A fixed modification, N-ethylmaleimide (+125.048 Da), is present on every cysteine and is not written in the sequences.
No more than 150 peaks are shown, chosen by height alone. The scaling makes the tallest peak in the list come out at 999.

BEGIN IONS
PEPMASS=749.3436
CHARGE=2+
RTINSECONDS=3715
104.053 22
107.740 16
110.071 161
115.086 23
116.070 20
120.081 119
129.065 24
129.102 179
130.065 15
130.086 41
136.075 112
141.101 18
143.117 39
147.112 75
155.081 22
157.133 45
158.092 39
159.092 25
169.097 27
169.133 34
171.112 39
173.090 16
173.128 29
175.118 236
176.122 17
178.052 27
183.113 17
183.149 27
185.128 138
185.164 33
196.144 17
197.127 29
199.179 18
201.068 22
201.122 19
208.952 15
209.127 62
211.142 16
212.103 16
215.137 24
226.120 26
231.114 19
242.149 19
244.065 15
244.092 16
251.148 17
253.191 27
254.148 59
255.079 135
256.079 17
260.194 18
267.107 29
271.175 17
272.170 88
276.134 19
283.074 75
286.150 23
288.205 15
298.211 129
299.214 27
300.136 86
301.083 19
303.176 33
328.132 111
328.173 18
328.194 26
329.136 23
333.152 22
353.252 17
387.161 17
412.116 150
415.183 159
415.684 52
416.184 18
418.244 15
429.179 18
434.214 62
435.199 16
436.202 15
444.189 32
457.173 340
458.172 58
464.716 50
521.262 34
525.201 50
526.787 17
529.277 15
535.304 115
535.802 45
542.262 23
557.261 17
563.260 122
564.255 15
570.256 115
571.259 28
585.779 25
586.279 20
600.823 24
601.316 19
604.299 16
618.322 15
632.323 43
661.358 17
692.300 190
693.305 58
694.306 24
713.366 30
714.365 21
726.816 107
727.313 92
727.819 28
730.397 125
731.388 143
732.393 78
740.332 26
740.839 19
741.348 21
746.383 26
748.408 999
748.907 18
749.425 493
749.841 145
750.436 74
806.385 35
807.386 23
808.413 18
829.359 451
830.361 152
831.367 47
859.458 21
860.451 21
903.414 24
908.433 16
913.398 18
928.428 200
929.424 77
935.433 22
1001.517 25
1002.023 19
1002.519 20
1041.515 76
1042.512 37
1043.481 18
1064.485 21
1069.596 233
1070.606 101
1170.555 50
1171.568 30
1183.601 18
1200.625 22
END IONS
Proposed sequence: CVELVHEEMQR (0.99)
Elemental formula: C62H100N18O21S2
Monoisotopic mass: 1496.6752 Da
Mass error: -1.7 ppm
Share of listed intensity explained: 36%
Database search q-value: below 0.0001
Protein: Dynamin-1-like protein (Dnm1l, O35303)
Location: 444-454
Measured neutral mass: 1496.673 Da
Annotation:
mz,ion
104.053,M immonium
110.071,H immonium
158.092,y1-NH3
175.118,y1
176.122,y1 isotope
201.068,a1
267.107,int(HE)
286.150,y2-NH3
300.136,a2
303.176,y2
328.132,b2
329.136,b2 isotope
415.183,y6(2+)
415.684,y6(2+) isotope
416.184,y6(2+) 2nd isotope
429.179,a3
434.214,y3
457.173,b3
464.716,y7(2+)
521.262,y8(2+)
542.262,a4
563.260,y4
570.256,b4
571.259,b4 isotope
585.779,y9(2+)
586.279,y9(2+) isotope
692.300,y5
693.305,y5 isotope
694.306,y5 2nd isotope
740.332,precursor-H2O(2+)
740.839,precursor-H2O(2+) isotope
806.385,b6
807.386,b6 isotope
829.359,y6
830.361,y6 isotope
831.367,y6 2nd isotope
928.428,y7
929.424,y7 isotope
935.433,b7
1041.515,y8
1042.512,y8 isotope
1170.555,y9
1171.568,y9 isotope

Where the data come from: Origin (species): Rattus norvegicus. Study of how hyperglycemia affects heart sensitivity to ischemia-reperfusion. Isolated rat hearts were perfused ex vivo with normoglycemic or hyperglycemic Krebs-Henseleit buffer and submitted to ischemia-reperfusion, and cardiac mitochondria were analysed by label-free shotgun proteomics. The sample: material: cardiac mitochondria; treatment: ex vivo ischemia-reperfusion; medium: hyperglycemic Krebs-Henseleit buffer. Proteolytic enzyme: trypsin. MS instrument: Q Exactive HF.